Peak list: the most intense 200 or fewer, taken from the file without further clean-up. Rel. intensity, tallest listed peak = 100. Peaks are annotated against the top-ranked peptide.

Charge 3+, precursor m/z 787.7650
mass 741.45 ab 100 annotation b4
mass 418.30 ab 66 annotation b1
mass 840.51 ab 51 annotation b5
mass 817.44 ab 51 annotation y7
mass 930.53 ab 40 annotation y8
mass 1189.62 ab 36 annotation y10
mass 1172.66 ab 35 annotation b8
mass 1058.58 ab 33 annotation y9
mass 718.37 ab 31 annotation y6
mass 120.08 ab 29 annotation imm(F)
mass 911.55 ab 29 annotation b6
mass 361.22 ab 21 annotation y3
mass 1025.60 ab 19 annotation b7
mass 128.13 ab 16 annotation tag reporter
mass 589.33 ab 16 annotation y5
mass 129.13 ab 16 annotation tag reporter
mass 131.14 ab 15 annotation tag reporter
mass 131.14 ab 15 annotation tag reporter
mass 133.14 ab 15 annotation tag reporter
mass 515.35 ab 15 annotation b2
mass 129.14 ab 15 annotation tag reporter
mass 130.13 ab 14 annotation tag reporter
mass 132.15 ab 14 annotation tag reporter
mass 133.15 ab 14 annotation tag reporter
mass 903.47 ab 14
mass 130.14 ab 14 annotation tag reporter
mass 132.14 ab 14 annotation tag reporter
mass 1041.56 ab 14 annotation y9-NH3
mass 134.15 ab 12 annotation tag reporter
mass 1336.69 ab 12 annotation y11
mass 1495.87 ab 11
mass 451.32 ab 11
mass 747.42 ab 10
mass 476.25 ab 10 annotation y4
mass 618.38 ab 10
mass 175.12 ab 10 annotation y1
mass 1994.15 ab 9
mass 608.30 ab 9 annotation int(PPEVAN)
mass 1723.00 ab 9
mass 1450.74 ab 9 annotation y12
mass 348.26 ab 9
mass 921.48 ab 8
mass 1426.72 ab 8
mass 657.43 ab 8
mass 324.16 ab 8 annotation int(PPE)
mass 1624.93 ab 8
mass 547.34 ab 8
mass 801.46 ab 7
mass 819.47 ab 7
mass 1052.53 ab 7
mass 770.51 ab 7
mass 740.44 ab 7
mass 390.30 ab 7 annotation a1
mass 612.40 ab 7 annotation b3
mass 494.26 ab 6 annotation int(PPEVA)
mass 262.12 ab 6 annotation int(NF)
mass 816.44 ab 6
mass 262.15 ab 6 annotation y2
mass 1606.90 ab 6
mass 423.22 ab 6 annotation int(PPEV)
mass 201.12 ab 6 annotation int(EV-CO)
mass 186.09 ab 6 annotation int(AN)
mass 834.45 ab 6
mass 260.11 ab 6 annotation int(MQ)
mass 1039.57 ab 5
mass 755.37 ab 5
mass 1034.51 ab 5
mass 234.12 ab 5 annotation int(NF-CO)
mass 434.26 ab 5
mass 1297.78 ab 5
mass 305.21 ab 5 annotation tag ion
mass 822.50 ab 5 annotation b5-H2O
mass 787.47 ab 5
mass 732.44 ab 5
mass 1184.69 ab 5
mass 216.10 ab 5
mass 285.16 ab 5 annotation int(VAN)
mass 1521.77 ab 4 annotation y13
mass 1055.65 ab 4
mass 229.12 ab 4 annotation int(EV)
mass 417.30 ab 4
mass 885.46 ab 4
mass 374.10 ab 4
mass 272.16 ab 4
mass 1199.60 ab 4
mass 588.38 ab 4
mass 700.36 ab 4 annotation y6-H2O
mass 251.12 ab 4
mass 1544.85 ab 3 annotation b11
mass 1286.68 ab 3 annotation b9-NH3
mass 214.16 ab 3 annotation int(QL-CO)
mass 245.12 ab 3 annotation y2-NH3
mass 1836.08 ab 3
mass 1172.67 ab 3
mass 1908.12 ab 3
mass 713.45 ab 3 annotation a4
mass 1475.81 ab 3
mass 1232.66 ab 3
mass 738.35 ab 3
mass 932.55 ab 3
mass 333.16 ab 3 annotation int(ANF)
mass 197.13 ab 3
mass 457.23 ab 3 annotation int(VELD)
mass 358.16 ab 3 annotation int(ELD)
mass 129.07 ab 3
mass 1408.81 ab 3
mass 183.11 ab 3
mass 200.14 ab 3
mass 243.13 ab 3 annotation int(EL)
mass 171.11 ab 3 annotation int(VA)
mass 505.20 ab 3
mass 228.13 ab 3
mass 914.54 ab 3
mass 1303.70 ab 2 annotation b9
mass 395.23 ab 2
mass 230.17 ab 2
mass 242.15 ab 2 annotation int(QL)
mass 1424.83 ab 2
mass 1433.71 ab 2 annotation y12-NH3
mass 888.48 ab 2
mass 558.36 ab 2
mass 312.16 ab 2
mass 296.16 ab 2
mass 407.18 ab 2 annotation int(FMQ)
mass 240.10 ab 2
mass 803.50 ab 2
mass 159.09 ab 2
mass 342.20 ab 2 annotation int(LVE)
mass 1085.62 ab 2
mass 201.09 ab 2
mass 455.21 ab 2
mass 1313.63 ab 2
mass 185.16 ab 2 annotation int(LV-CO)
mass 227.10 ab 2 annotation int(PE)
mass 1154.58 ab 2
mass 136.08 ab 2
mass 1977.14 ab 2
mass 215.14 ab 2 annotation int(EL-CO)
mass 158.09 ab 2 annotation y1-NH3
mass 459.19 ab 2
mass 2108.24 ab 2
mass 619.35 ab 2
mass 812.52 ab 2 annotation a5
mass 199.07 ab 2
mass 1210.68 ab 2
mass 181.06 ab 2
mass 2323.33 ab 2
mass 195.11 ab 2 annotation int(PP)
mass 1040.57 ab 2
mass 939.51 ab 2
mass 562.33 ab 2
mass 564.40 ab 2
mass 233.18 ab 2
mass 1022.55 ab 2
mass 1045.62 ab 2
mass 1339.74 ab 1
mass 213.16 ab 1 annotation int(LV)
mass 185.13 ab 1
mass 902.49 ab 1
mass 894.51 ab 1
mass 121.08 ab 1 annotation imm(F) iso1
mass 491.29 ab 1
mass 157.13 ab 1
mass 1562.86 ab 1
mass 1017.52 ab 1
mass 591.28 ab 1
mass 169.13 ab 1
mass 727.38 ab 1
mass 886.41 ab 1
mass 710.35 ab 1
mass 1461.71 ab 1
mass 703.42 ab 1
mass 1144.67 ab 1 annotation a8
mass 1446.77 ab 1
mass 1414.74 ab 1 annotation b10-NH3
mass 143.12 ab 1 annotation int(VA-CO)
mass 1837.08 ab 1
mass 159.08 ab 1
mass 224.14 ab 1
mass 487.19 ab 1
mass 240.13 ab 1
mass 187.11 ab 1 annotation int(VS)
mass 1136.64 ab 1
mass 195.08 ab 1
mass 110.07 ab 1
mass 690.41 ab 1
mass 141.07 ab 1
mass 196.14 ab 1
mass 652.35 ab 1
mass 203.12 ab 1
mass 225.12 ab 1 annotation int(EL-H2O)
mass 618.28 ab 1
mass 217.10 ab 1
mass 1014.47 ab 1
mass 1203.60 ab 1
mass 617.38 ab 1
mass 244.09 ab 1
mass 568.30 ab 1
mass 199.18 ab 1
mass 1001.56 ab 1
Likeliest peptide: (+304.21)-LPPEVANFMQLVELDVSR (99%)
Cleavages seen: 17 of 17
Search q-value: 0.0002

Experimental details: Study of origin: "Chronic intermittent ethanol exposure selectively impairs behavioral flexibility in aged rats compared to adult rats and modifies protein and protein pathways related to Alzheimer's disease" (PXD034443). Source species: Rattus norvegicus. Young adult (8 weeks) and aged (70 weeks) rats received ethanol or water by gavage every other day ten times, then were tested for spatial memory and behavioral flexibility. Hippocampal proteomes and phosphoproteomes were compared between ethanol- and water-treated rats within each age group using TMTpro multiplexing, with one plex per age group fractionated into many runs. Sample conditions: material: hippocampus; time: aged (70 weeks old at start); tmt mix: ethanol gavage and water gavage rats; fraction: 10. Peptides were generated by digestion with trypsin. Tandem mass spectra were obtained on Q Exactive HF.